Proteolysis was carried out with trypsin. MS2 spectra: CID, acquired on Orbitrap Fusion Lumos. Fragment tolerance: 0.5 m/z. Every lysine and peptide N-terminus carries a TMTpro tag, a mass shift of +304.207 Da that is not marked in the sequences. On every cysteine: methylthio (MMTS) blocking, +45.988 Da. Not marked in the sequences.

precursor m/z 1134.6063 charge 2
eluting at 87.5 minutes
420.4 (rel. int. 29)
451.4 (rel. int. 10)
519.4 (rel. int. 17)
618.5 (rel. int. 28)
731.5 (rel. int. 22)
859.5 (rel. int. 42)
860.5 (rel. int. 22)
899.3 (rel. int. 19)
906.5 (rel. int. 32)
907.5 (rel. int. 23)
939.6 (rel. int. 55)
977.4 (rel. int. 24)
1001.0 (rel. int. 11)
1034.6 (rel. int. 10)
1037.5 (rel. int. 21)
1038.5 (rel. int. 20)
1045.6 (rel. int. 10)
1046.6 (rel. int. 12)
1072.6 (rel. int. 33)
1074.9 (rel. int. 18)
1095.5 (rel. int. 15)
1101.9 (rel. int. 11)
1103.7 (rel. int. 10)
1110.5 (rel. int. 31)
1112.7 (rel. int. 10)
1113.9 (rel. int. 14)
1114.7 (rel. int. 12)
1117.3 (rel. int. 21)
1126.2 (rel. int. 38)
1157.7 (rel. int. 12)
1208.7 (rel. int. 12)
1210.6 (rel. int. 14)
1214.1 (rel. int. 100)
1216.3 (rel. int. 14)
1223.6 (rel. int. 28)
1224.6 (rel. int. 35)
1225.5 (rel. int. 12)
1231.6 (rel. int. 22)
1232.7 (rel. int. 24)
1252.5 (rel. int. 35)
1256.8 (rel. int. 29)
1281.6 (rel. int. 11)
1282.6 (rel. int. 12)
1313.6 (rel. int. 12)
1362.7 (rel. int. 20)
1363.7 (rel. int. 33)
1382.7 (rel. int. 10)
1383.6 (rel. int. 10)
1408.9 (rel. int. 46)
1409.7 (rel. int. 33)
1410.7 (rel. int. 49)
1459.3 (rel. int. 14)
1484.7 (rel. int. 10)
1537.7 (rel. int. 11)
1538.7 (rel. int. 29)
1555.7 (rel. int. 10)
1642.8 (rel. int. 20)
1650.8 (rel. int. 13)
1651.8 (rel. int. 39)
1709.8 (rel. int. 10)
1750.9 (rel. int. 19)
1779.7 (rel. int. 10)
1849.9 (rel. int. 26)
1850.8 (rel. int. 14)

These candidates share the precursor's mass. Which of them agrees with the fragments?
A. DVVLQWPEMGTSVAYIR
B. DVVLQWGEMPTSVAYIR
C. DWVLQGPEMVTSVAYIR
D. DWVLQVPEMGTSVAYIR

Answer B: DVVLQWGEMPTSVAYIR. The number of matched b and y ions is 13 for A, 16 for B, 3 for C and 6 for D.

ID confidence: 99%
Matched peaks: 420.4 [b1], 451.4 [y3], 519.4 [b2 or y9^2], 618.5 [b3], 731.5 [b4], 859.5 [b5], 860.5 [b5 isotope], 906.5 [y8], 907.5 [y8 isotope], 1037.5 [y9], 1045.6 [b6], 1223.6 [y11], 1231.6 [b8], 1362.7 [b9], 1409.7 [y12], 1537.7 [y13], 1650.8 [y14]